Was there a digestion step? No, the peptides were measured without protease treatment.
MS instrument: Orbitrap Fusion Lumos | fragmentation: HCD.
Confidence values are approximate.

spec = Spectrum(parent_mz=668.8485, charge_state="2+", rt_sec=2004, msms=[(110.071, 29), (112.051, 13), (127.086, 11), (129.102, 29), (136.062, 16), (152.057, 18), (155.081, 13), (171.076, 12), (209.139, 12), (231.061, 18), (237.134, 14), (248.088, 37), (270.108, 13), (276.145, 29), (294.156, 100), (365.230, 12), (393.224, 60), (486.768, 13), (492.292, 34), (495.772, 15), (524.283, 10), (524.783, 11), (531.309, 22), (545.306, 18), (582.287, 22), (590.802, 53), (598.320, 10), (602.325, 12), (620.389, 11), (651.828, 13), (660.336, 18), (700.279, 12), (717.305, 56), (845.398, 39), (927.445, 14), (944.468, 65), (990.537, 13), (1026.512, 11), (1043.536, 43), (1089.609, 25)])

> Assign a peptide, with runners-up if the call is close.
{"GVHVVKPGDTVND": "99%"}

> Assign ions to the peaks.
- 110.071: imm H
- 127.086: int(PG-CO)
- 129.102: a2
- 155.081: int(PG)
- 209.139: int(VH-CO)
- 231.061: y2-NH3
- 237.134: int(VH)
- 248.088: y2
- 270.108: int(PGD)
- 276.145: b3-H2O
- 294.156: b3
- 365.230: a4
- 393.224: b4
- 486.768: b10-H2O(2+)
- 492.292: b5
- 495.772: b10(2+)
- 545.306: b11(2+)
- 582.287: y11-NH3(2+)
- 590.802: y11(2+)
- 602.325: b12(2+)
- 620.389: b6
- 660.336: precursor-NH3(2+)
- 700.279: y7-NH3
- 717.305: y7
- 845.398: y8
- 927.445: y9-NH3
- 944.468: y9
- 990.537: b10
- 1026.512: y10-NH3
- 1043.536: y10
- 1089.609: b11

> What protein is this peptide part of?
Immunoglobulin G-binding protein A (spa, P38507, Staphylococcus aureus), residues 413 to 425.